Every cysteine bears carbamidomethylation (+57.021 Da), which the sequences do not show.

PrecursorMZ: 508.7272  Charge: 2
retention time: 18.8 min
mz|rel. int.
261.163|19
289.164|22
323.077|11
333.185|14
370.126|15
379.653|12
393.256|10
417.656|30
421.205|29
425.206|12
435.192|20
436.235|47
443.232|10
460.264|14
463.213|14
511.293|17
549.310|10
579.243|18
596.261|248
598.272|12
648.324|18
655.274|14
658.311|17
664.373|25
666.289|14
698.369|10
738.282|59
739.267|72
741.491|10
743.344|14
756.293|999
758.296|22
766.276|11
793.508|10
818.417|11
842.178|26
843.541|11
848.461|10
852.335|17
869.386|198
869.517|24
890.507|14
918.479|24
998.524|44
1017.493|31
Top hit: FLCCFNR 99%
Modifications: only the fixed ones | Molecular formula: C44H65N13O11S2 | Error: +3.0 ppm | Measured neutral mass: 1015.440 Da | Order taken from the database: N6-R7
Interpreted peaks: 756.293 (y5), 596.261 (y4), 869.386 (y6), 739.267 (y5-NH3), 436.235 (y3), 289.164 (y2), 435.192 (y6++), 261.163 (b2), 579.243 (y4-NH3), 852.335 (y6-NH3)

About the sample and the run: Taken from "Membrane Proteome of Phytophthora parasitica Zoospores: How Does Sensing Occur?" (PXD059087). The analysed material came from Phytophthora nicotianae. Conditions of this sample: material: zoospore flagella membrane fraction; time: zoospore stage; medium: V8 liquid medium, then 2% water agar for 7 days, zoospores released in water; extract: membrane-enriched (Mem-PER), SDS-PAGE gel band in-gel tryptic digest. Digest: trypsin. The instrument used was timsTOF Pro.